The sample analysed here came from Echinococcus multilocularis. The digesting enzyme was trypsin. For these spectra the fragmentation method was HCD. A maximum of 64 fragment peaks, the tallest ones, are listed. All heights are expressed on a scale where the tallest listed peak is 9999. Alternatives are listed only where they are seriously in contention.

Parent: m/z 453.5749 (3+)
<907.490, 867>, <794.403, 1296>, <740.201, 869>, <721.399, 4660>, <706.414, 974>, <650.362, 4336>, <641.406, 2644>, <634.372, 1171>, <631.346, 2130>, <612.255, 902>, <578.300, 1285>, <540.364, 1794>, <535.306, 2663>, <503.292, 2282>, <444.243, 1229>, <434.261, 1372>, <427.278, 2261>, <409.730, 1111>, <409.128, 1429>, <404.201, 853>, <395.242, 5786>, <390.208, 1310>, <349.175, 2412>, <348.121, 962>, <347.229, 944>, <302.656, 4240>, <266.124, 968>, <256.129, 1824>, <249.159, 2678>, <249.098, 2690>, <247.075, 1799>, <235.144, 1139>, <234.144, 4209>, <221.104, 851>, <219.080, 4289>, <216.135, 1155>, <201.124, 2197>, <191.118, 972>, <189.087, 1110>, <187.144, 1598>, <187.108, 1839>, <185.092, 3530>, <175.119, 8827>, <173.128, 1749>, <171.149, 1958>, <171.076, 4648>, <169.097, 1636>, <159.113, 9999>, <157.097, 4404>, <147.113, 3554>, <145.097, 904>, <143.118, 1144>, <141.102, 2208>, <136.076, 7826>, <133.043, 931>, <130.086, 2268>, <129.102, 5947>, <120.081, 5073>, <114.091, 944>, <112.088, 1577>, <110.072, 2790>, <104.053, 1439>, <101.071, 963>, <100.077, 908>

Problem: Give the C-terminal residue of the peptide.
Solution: Lysine [K].

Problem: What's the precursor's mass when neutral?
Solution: The neutral mass is 1357.703 Da, from (m/z − 1.00728) × 3.

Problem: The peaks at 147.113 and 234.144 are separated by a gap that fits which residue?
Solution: Taking the difference yields 87.031, in agreement with serine (S), residue mass 87.032.

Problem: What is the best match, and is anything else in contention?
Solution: SVQHC(+57.02)IVTSLSK
P(correct): 99%

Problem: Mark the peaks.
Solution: {"Imm-Q": 101.07, "Imm-H": 110.07, "y1-H2O+": 129.10, "y1-NH3+": 130.09, "Imm-C(cam)": 133.04, "y1+": 147.11, "a2+": 159.11, "b2-H2O+": 169.10, "b2+": 187.11, "y2-H2O+": 216.14, "y2+": 234.14, "y3+": 347.23, "y4+": 434.26, "y5+": 535.31, "y10-NH3++": 578.30, "b5+": 612.26, "y6+": 634.37, "y8+": 907.49}